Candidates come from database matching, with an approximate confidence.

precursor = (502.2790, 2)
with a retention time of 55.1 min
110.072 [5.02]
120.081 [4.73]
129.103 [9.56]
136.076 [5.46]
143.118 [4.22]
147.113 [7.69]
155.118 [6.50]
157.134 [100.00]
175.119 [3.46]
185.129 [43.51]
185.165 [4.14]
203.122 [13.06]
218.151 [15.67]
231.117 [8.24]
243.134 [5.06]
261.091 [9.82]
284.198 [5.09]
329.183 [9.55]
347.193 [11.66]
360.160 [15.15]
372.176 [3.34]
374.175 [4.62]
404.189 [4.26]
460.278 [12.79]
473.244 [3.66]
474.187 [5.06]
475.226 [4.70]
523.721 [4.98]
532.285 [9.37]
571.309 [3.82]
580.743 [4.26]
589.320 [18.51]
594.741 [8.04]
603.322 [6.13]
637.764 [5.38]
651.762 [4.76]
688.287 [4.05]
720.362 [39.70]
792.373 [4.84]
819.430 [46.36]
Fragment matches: 147.113 -> y1, 218.151 -> y2, 347.193 -> y3, 460.278 -> y4, 589.320 -> y5, 720.362 -> y6, 819.430 -> y7, 185.129 -> b2, 284.198 -> b3, 129.103 -> y1-18, 329.183 -> y3-18, 571.309 -> y5-18, 157.134 -> a2, 203.122 -> internal VM-28, 231.117 -> internal VM, 243.134 -> internal EI, 261.091 -> internal ME, 360.160 -> internal VME, 372.176 -> internal EIE, 374.175 -> internal MEI, 473.244 -> internal IVME
Leading candidate: AIVMEIEAK
Chance of being right: 99%
Competing matches: nothing close
Mods: none | Molecular formula: C44H78N10O14S | Theoretical neutral mass: 1002.5420 Da | Matched intensity: 80% | Backbone bonds with an ion: 7 of 8 | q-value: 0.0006 | From protein: Copine-3 (cpne1, A0A8M2BH47) | Taxon: Danio rerio | Neutral mass: 1002.543 Da

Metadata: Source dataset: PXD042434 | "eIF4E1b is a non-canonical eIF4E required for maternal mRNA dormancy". Taxonomy: Danio rerio. Protein cleavage by trypsin. Acquired with HCD fragmentation.